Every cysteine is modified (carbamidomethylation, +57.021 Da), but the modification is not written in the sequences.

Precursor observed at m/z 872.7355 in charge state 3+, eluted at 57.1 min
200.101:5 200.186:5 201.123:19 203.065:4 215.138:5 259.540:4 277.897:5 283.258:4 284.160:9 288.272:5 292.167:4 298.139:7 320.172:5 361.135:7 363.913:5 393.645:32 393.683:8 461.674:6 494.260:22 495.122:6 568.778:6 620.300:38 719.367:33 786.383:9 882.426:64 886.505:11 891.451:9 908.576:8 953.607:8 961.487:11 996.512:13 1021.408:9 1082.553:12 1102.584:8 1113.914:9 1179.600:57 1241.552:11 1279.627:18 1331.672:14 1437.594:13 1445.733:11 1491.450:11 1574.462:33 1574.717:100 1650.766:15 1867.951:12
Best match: DSITGSDYKPEEDPSIYVSEATGR
Estimated confidence: 90%
Alternative assignments: none close
Theoretical neutral mass: 2615.1875 Da; Error: -1.1 ppm; Share of listed intensity explained: 33%; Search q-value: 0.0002; Precursor neutral mass: 2615.185 Da
Matched peaks: 203.065 -> b2; 298.139 -> b3-H2O; 361.135 -> internal TGSD; 620.300 -> y6; 719.367 -> y7; 882.426 -> y8; 1082.553 -> y10; 1179.600 -> y11; 1437.594 -> b13

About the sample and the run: The material is from Schistosoma mansoni. Experimental condition: material: esophageal fragment of adult worm; time: adult, 45 days after mouse infection. Digestion enzyme: trypsin. The instrument in this experiment was Q Exactive HF.